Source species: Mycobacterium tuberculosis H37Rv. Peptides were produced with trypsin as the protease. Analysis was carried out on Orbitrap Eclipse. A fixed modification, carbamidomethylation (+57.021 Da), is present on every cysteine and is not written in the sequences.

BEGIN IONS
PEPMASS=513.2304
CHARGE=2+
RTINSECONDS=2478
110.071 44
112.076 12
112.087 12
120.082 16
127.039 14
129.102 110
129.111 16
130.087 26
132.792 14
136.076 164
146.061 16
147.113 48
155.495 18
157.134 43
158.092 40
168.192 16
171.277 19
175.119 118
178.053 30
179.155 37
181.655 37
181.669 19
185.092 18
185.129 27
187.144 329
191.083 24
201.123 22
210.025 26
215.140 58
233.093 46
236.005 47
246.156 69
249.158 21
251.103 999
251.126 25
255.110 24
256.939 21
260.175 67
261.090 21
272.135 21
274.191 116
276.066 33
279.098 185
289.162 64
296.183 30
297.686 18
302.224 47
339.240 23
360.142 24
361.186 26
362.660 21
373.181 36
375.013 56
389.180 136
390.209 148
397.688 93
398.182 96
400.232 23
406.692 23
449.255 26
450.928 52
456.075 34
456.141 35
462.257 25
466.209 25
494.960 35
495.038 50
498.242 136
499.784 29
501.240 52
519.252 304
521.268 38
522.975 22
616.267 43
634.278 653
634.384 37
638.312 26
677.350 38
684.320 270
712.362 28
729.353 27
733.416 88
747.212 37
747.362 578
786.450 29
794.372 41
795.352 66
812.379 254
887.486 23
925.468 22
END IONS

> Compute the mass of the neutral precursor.
1024.446 Da, obtained as 2 × (m/z − 1.00728).

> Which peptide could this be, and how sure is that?
DYLDETGGR
Conf.: 99%

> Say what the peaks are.
251.103 (a2); 634.278 (y6); 747.362 (y7); 519.252 (y5); 279.098 (b2); 136.076 (Imm-Y); 390.209 (y4); 175.119 (y1); 289.162 (y3); 501.240 (y5-18); 616.267 (y6-18); 158.092 (y1-17); 373.181 (y4-17); 729.353 (y7-18); 251.126 (y5-18^2); 272.135 (y3-17); 261.090 (b2-18); 112.087 (Imm-R-17)